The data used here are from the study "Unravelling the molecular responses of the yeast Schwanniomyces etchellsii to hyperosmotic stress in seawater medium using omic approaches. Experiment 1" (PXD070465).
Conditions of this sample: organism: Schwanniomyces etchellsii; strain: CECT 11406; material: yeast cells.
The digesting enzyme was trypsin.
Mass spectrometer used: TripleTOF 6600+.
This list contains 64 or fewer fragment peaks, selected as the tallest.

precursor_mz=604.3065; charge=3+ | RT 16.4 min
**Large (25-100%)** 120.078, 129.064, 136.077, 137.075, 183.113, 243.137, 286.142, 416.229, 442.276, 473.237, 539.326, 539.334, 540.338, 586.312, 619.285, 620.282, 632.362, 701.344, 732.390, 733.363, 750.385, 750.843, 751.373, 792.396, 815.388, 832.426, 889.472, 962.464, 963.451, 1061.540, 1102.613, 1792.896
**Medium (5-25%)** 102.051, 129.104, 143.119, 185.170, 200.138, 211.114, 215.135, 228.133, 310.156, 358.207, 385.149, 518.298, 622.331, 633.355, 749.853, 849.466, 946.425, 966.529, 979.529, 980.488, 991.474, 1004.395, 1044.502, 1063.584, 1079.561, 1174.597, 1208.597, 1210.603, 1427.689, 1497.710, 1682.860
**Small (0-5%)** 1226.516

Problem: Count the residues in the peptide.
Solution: Residue count: 16.

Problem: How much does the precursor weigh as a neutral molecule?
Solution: Neutral mass = 3 × (m/z − 1.00728) = 1809.898 Da.

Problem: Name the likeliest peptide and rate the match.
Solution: QVGQSHIVFNDIDNPK [confident, 99%]

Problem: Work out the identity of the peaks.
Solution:
962.464: y8
815.388: y7
832.426: b8-NH3
792.396: y14²⁺
733.363: b7-NH3
473.237: y4
586.312: y5
1061.540: y9
620.282: b6-NH3
701.344: y6
416.229: b8-H2O²⁺
120.078: imm F
619.285: b6-H2O
732.390: b7-H2O
750.385: b7
228.133: b2
310.156: b6-H2O²⁺
358.207: y3
1174.597: y10
1682.860: y15
849.466: b8
200.138: a2
1044.502: y9-NH3

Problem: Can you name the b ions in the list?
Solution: b2, b7 and b8.

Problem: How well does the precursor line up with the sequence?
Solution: Taking 604.3076 as the calculated m/z, the error equals -1.8 ppm.